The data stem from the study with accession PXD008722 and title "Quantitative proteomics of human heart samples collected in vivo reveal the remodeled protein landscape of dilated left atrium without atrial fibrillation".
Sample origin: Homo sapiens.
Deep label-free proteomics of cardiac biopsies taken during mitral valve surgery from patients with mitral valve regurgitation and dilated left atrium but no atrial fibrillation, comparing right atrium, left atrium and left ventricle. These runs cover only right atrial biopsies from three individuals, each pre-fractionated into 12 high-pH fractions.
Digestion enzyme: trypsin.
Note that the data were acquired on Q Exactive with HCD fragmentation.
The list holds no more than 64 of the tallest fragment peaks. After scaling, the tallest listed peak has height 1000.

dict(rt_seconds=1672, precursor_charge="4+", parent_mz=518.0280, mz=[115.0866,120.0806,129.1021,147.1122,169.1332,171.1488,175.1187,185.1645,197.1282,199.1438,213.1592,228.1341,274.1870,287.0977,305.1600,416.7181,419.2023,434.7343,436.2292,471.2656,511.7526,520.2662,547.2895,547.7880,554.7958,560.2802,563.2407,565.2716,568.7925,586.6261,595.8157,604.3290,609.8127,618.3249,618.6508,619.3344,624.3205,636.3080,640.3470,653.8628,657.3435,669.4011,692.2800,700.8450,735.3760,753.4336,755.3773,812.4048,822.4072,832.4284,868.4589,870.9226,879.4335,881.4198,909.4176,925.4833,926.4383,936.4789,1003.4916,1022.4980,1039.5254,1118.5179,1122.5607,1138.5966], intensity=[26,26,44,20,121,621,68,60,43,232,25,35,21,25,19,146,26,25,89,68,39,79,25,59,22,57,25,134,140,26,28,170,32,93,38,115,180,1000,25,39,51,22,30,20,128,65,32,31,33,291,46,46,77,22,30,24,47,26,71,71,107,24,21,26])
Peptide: VVLNSRPGKN(+0.98)GNPVAENFR (95%)
Mods: deamidation on N10 | Monoisotopic mass: 2068.0814 Da | Mass error: +0.7 ppm | Intensity explained: 71% | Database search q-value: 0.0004 | Protein: Prostaglandin reductase 2 (PTGR2, Q8N8N7) | Position in protein: 6-24 | Residues whose order the peaks leave open: S5-R6, P7-K9, G11-N12, N17-F18
Peaks accounted for:
y_1: 175.1187
y_3: 436.2292
y_4: 565.2716
y_5: 636.3080
y_6: 735.3760
y_7: 832.4284
y_7^2+: 416.7181
y_9: 1003.4916
y_10: 1118.5179
y_13^2+: 700.8450
y_15^2+: 822.4072
y_16^2+: 879.4335
y_16^3+: 586.6261
y_17^3+: 624.3205
y_18^3+: 657.3435
b_2: 199.1438
b_6: 669.4011
b_12^2+: 619.3344
y_2-17: 305.1600
y_3-17: 419.2023
y_16-17^2+: 870.9226
a_2: 171.1488
PV-28 internal: 169.1332
VL-28 internal: 185.1645
PV internal: 197.1282
VL internal: 213.1592
LN internal: 228.1341
N(+0.98)GN internal: 287.0977
LNSR internal: 471.2656
immonium F: 120.0806